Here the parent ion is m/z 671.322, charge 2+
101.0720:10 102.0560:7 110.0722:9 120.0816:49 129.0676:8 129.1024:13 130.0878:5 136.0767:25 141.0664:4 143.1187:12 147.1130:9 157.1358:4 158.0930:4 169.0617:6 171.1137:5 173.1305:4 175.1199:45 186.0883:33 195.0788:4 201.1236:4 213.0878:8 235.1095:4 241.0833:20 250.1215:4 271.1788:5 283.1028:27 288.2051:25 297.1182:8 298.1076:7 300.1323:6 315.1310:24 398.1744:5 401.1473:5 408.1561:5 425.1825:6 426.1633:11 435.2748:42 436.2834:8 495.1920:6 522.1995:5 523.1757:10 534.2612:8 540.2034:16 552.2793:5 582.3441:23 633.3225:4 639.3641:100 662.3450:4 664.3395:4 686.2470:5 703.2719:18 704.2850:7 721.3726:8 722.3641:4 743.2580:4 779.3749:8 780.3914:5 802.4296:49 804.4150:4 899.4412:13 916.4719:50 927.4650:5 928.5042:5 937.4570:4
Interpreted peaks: y1 +R at 175.1199; y2 +L at 288.2051; y3 +F at 435.2748; y4 +F at 582.3441; y5 +G at 639.3641; y6 +Y at 802.4296; y7 +N at 916.4719; b2 +[-17.0265]-QE at 241.0833; b3 +G at 298.1076; b4 +Q at 426.1633; b5 +N at 540.2034; b6 +Y at 703.2719; y1-NH3 at 158.0930; y2-NH3 at 271.1788; y7-NH3 at 899.4412; b4-H2O at 408.1561; b5-H2O at 522.1995; b5-NH3 at 523.1757; b6-NH3 at 686.2470; a2 at 213.0878; internal-GQ at 186.0883; internal-GQN at 300.1323; internal-EGQ at 315.1310; immonium Q at 101.0720; immonium E at 102.0560; immonium F at 120.0816; immonium Y at 136.0767
Shortlist: {"[-17.0265]-QEGQNYGFFLR": "99%"}
Modified residues: cyclisation to pyroglutamate on the N-terminus
Theoretical neutral mass: 1340.6150 Da
Cleavages seen: 9 of 10
Measured neutral mass: 1340.629 Da
Residues the ladder does not order: Q1-E2

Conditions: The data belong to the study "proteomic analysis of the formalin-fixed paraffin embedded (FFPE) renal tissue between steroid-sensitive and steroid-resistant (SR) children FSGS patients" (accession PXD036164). This sample is of Homo sapiens origin. Recorded for this sample: material: kidney biopsy, formalin-fixed paraffin-embedded; clinical group: focal segmental glomerulosclerosis (children). Digested with trypsin. Instrument and fragmentation method: Q Exactive HF, HCD.